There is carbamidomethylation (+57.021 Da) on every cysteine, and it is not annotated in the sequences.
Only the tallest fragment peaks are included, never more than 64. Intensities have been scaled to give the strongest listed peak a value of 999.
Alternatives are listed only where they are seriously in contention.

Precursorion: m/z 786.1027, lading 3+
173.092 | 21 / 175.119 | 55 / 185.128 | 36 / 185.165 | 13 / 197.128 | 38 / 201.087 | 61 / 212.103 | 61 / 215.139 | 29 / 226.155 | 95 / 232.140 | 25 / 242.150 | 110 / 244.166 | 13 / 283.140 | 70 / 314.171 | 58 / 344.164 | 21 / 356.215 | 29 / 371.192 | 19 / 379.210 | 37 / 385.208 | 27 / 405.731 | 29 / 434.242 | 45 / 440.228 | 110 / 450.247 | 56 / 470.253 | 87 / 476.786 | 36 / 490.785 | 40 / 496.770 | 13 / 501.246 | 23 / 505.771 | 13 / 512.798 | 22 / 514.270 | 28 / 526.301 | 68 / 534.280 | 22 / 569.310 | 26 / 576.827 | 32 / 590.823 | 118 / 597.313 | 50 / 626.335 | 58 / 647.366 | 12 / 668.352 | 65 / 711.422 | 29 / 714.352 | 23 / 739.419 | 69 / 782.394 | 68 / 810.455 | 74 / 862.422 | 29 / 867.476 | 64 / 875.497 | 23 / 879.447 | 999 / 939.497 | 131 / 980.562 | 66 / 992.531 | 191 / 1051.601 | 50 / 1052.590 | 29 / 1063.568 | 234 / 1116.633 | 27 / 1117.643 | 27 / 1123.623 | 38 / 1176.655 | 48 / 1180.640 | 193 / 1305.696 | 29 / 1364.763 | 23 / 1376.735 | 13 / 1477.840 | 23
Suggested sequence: AGIPKPM[Oxidation]VGIAEIALPNAFAFGR
ID confidence: very high
Molecular formula: C109H174N28O28S
Monoisotopic mass: 2355.2773 Da
Intensity explained: 85%
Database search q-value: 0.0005
Observed mass: 2355.286 Da
Stretches of unproven order: A1-I3, P4-V8
Peak labels:
y1 +R	175.119
y2 +G	232.140
y3 +F	379.210
y4 +A	450.247
y5 +F	597.313
y6 +A	668.352
y7 +N	782.394
y8 +P	879.447
y8^2+	440.228
y9 +L	992.531
y9^2+	496.770
y10 +A	1063.568
y11 +I	1176.655
y12 +E	1305.696
y13 +A	1376.735
b3 +AGI	242.150
b8	810.455
b8^2+	405.731
b9 +G	867.476
b9^2+	434.242
b10 +I	980.562
b10^2+	490.785
b11 +A	1051.601
b11^2+	526.301
b12 +E	1180.640
b12^2+	590.823
b13^2+ +I	647.366
b14 +A	1364.763
b15 +L	1477.840
b15^2+	739.419
y8-NH3	862.422
int AE-CO	173.092
int IA	185.128
int AE	201.087
int PN	212.103
int PK	226.155
int PNA	283.140
int IAE	314.171
int PM[Oxidation]V	344.164
int GIAE	371.192
int AEIA	385.208
int PNAFA	501.246
int PM[Oxidation]VGI	514.270
int PKPM[Oxidation]V	569.310
int PKPM[Oxidation]VG	626.335

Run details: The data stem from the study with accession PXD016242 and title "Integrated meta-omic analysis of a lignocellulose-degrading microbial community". Sample details: organism: SEM1b microbial consortium (Ruminiclostridium thermocellum, Coprothermobacter proteolyticus, Methanothermobacter thermautotrophicus and others); material: cells from culture; medium: spruce cellulose medium; time: 13 h. Peptides were generated by digestion with trypsin. Acquisition: HCD on Q Exactive.